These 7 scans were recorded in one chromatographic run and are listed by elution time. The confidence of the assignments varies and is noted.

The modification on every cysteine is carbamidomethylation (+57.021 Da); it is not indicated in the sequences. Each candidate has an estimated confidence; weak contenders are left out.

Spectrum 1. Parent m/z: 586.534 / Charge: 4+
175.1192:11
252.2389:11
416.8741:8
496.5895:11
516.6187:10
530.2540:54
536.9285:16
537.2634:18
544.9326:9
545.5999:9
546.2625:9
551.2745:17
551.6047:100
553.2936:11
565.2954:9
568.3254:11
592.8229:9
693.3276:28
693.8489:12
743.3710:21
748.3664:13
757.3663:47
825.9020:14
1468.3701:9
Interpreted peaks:
175.1192: y1+
530.2540: y4+
693.3276: y5+
757.3663: b15++
825.9020: b16++
748.3664: b15-H2O++
Match: EGERGVIADRGSGTQHYPEER
Chance of being right: 60%
Other contenders: something unlisted [40%]

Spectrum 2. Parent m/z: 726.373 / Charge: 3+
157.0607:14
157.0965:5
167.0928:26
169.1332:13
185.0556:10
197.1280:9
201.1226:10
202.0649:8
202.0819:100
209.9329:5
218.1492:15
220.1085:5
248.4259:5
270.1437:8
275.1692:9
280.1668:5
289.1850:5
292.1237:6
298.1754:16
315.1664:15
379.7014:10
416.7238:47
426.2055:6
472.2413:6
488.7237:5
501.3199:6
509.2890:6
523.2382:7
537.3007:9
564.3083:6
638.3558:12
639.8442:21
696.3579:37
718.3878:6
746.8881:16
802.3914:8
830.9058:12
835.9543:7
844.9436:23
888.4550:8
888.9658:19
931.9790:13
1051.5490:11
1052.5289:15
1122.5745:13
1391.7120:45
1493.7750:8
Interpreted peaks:
501.3199: y4+
1051.5490: y10+
1122.5745: y11+
1391.7120: y14+
696.3579: y14++
746.8881: y15++
844.9436: y17++
888.4550: y18++
931.9790: y19++
202.0819: b2+
315.1664: b3+
185.0556: b2-NH3+
169.1332: int PV-CO
197.1280: int PV
201.1226: int IS
270.1437: int PTA
280.1668: int PVT-H2O
298.1754: int PVT
Match: SNISSPVTPTAASSSSTTPTRK
Chance of being right: 90%
Stretches of unproven order: S1-N2, P6-V7, P9-A11, S13-T18, P19-K22

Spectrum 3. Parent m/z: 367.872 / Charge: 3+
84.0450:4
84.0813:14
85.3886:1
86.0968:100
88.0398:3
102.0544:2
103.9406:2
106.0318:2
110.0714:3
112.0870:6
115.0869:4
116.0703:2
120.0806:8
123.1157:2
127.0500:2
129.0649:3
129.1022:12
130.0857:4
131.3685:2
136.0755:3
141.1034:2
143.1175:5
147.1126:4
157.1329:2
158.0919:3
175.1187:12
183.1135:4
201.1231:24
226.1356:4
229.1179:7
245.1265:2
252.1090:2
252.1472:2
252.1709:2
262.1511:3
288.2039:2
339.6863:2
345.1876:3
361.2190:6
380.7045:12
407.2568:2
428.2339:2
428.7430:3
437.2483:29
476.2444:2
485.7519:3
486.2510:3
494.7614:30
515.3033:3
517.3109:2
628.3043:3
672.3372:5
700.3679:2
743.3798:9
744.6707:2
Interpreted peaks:
175.1187: y1+
262.1511: y2+
361.2190: y3+
476.2444: y4+
345.1876: y6++
380.7045: y7++
437.2483: y8++
494.7614: y9++
229.1179: b2+
158.0919: y1-NH3+
245.1265: y2-NH3+
672.3372: y6-NH3+
743.3798: y7-NH3+
485.7519: y9-H2O++
486.2510: y9-NH3++
201.1231: a2+
129.0649: int AG
86.0968: imm L/I
88.0398: imm D
112.0870: imm R-NH3
Match: IDIAGRDVSR
Chance of being right: 99%
Protein: Alpha-centractin (Actr1a, P61164); Location: 183-192; Stretches of unproven order: G5-R6

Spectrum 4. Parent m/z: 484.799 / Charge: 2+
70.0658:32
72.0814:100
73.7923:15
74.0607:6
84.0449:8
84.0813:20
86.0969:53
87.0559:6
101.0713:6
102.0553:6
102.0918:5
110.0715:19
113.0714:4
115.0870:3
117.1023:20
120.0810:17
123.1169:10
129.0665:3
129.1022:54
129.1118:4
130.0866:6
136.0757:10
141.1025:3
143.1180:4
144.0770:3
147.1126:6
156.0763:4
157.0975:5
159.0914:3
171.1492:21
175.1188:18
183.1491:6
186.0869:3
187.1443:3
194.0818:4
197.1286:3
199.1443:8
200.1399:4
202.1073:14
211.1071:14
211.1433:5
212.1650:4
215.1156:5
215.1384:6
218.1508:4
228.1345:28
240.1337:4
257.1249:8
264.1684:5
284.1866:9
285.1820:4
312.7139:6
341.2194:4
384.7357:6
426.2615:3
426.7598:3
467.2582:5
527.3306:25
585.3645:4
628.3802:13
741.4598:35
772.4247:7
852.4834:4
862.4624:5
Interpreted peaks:
175.1188: y1+
527.3306: y5+
264.1684: y5++
628.3802: y6+
741.4598: y7+
228.1345: b2+
341.2194: b3+
852.4834: y8-NH3+
426.2615: y8-H2O++
211.1071: b2-NH3+
200.1399: a2+
183.1491: int PL-CO
187.1443: int LT-CO
197.1286: int LT-H2O
211.1433: int PL
215.1384: int LT
70.0658: imm P
72.0814: imm V
74.0607: imm T
84.0449: imm Q-NH3
86.0969: imm L/I
101.0713: imm Q
Match: VQLTPLAAR
Chance of being right: 95%
Protein: Immunoglobulin superfamily containing leucine-rich repeat protein 2 (Islr2, Q5RKR3); Location: 500-508; Stretches of unproven order: V1-Q2, P5-A8

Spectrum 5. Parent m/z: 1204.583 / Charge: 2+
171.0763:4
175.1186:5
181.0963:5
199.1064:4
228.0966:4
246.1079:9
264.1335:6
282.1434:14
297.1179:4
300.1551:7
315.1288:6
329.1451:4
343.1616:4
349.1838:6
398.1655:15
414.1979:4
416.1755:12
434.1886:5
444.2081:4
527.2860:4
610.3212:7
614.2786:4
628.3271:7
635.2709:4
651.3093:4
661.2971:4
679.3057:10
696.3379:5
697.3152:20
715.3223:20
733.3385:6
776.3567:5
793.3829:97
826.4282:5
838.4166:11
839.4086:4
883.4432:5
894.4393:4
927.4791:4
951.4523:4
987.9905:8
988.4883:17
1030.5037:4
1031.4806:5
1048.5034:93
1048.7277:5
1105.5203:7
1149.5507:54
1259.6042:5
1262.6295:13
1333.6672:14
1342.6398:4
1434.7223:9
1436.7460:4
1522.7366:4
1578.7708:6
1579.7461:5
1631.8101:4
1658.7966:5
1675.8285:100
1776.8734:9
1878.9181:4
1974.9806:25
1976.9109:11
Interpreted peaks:
175.1186: y1+
349.1838: y3+
793.3829: y7+
894.4393: y8+
951.4523: y9+
1048.5034: y10+
1149.5507: y11+
1262.6295: y12+
1333.6672: y13+
1434.7223: y14+
1578.7708: y16+
1675.8285: y17+
838.4166: y17++
1776.8734: y18+
1974.9806: y20+
987.9905: y20++
246.1079: b3+
434.1886: b5+
733.3385: b8+
1259.6042: b14+
679.3057: y6-NH3+
776.3567: y7-NH3+
1030.5037: y10-H2O+
1031.4806: y10-NH3+
1658.7966: y17-NH3+
228.0966: b3-H2O+
315.1288: b4-H2O+
416.1755: b5-H2O+
614.2786: b7-H2O+
715.3223: b8-H2O+
1342.6398: b15-H2O+
1878.9181: b21-H2O+
181.0963: int TP-H2O
199.1064: int TP
264.1335: int PPS-H2O
282.1434: int PPS
300.1551: int TPT
343.1616: int TPGS
414.1979: int PGSTA
988.4883: y20++ 13C
Match: SGTSTPTTPGSTAITPGTPPSYSSR
Chance of being right: 99%
Protein: Microtubule-associated protein 2 (Map2, P20357); Location: 1592-1616; Stretches of unproven order: S1-T3, S4-T5, P6-T7, G10-S11, P19-Y22

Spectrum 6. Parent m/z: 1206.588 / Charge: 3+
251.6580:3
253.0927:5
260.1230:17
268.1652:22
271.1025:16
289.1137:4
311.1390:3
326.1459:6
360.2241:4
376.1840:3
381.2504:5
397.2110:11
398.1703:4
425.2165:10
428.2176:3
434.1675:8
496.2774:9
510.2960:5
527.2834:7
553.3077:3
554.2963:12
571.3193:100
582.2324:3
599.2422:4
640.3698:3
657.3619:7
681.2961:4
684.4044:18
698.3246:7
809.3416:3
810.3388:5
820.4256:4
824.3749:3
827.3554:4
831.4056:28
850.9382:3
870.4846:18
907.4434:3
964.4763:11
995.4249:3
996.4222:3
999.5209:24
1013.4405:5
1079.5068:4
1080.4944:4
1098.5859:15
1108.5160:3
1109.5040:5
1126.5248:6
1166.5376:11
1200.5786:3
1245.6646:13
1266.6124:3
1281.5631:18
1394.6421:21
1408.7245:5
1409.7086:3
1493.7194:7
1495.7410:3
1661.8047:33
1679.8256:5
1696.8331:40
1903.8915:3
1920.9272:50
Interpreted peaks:
360.2241: y3+
571.3193: y5+
684.4044: y6+
870.4846: y7+
999.5209: y8+
1098.5859: y9+
1245.6646: y10+
1408.7245: y11+
1495.7410: y12+
1696.8331: y14+
554.2963: y5-NH3+
1200.5786: precursor-H2O+++
271.1025: int NSS-H2O
289.1137: int NSS
311.1390: int YF
326.1459: int PNN
376.1840: int FVE
398.1703: int SYF
425.2165: int PNNV
Match: MSMKEVDEQM(+15.99)LNVQNKNSSYFVEWIPNNVK
Chance of being right: 50%
Other contenders: MSM(+15.99)KEVDEQMLNVQNKNSSYFVEWIPNNVK [25%]; M(+15.99)SMKEVDEQMLNVQNKNSSYFVEWIPNNVK [15%]
Positional isomers that this scan does not fully resolve.

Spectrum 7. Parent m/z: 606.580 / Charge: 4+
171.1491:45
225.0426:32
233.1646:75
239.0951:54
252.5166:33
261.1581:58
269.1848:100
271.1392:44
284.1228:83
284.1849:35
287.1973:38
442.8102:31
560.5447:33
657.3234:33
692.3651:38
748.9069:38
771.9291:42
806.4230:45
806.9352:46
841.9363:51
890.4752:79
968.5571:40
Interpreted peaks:
692.3651: y11++
748.9069: y12++
806.4230: y13++
841.9363: y14++
890.4752: y15++
261.1581: b2+
233.1646: a2+
271.1392: int VGN
284.1228: int PAD
Match: LFVGNLPADITEDEFKRLFAK
Chance of being right: 90%
Protein: Splicing factor, proline- and glutamine-rich (Sfpq, Q8VIJ6); Location: 291-311; Stretches of unproven order: L1-F2, V3-L6, T11-K21

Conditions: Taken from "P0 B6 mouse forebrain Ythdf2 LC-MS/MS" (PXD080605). The sample is from Mus musculus. The sample: strain: C57BL/6; material: forebrain; time: postnatal day 0; genotype: wild type; treatment: Ythdf2 antibody pull-down; extract: co-immunoprecipitation, in-gel digest. Digestion enzyme: trypsin. Instrument and fragmentation method: Q Exactive Plus, HCD.